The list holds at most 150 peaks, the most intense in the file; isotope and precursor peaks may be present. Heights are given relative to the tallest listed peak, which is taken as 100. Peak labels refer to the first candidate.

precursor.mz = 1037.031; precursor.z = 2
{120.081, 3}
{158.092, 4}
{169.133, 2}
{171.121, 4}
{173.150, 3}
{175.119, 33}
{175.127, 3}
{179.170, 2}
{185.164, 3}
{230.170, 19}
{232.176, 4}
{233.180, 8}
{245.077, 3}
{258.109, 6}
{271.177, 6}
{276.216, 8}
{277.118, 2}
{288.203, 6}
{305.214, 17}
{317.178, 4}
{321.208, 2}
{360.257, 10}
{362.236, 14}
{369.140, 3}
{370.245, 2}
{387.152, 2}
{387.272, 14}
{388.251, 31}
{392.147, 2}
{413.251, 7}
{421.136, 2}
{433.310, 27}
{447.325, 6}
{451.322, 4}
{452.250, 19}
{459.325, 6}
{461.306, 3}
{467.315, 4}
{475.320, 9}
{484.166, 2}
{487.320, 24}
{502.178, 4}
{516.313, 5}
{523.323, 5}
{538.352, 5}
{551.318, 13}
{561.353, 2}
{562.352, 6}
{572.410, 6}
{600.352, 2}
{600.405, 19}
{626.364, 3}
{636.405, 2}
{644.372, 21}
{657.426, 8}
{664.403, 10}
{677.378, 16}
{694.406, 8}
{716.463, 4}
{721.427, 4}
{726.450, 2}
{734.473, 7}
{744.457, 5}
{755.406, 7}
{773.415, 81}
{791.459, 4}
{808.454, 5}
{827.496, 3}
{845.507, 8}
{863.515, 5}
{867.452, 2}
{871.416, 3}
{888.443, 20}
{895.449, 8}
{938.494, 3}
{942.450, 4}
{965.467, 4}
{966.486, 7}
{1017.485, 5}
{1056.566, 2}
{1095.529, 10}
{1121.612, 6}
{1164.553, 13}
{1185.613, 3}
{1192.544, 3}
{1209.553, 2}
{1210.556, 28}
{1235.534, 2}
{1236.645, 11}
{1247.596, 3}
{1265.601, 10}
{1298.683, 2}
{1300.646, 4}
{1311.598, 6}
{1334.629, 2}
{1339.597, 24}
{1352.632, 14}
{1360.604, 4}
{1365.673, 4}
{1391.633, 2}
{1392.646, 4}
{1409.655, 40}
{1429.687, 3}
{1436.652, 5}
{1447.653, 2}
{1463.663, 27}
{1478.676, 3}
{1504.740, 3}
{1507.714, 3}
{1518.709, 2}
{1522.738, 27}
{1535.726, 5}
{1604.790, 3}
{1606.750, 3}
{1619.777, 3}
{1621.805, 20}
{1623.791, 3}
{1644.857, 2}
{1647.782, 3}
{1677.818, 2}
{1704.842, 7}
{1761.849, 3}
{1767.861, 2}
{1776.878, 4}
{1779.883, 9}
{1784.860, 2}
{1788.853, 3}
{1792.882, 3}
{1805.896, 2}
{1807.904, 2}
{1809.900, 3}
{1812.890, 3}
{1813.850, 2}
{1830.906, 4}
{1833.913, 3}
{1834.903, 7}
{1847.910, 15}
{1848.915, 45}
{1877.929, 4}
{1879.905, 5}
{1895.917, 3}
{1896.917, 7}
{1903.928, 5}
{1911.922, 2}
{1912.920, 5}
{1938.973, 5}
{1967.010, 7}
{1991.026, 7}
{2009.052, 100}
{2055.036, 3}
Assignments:
175.119  y1
288.203  y2
387.272  y3
516.313  y4
644.372  y5
773.415  y6
888.443  y7
1017.485  y8
1164.553  y9
1265.601  y10
1352.632  y11
1409.655  y12
1522.738  y13
1621.805  y14
452.250  b1
551.318  b2
664.403  b3
721.427  b4
808.454  b5
1056.566  b7
1185.613  b8
1300.646  b9
1429.687  b10
158.092  y1-NH3
271.177  y2-NH3
370.245  y3-NH3
626.364  y5-H2O
755.406  y6-H2O
871.416  y7-NH3
1247.596  y10-H2O
1334.629  y11-H2O
1391.633  y12-H2O
1504.740  y13-H2O
1604.790  y14-NH3
487.320  b2-CH4SO
600.405  b3-CH4SO
657.426  b4-CH4SO
744.457  b5-CH4SO
845.507  b6-CH4SO
1121.612  b8-CH4SO
1236.645  b9-CH4SO
523.323  a2
636.405  a3
369.140  int EQE-H2O
387.152  int EQE
392.147  int FED
502.178  int EDEQ
120.081  immonium F
305.214  tag ion
Candidate: [TMTpro]-M[Oxidation]VLGSTFEDEQEVIR
Certainty: 99%
Elemental formula: C83[13C]7H146N20[15N]2O31S
Calculated mass: 2072.0421 Da
Share of listed intensity explained: 42%
Backbone bonds with an ion: 14 of 14
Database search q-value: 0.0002
Protein's organism: Mus musculus
Residues whose order the peaks leave open: none

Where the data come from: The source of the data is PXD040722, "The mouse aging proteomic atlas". The sample originates from Mus musculus. Proteins were digested with trypsin. The peptides were measured on Orbitrap Fusion Lumos.